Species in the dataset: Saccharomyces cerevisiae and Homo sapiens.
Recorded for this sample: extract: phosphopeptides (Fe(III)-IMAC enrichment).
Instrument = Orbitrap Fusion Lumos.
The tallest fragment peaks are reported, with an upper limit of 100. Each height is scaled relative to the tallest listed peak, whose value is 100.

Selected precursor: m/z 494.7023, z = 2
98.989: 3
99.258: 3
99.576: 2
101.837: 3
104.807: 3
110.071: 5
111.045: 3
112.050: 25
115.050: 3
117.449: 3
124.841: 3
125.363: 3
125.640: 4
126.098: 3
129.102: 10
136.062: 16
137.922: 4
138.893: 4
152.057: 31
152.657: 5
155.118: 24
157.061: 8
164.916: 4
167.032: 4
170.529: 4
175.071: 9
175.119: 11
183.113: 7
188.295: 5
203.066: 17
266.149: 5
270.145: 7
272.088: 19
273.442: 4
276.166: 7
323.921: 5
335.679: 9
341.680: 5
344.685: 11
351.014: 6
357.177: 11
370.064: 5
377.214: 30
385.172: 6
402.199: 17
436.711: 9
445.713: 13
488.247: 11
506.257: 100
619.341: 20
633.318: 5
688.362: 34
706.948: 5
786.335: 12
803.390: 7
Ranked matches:
- SDS[Phospho]IETTR (prob. 99%)
Mods: phosphorylation on S3
Calculated mass: 987.3910 Da
Mass error: -1.0 ppm
Matched intensity: 55%
Cleavages seen: 6 of 7
Neutral mass: 987.390 Da
Residues whose order the peaks leave open: S1-D2
Identified fragments: a2 at 175.07 | y1 at 175.12 | b2 at 203.07 | b3-H3PO4 at 272.09 | y2 at 276.17 | y6-H3PO4²⁺ at 344.69 | b3 at 370.06 | y3 at 377.21 | b4-H3PO4 at 385.17 | y7-H3PO4²⁺ at 402.20 | parent-H3PO4²⁺ at 445.71 | y4-H2O at 488.25 | y4 at 506.26 | y5 at 619.34 | y6-H3PO4 at 688.36 | y6 at 786.34 | y7-H3PO4 at 803.39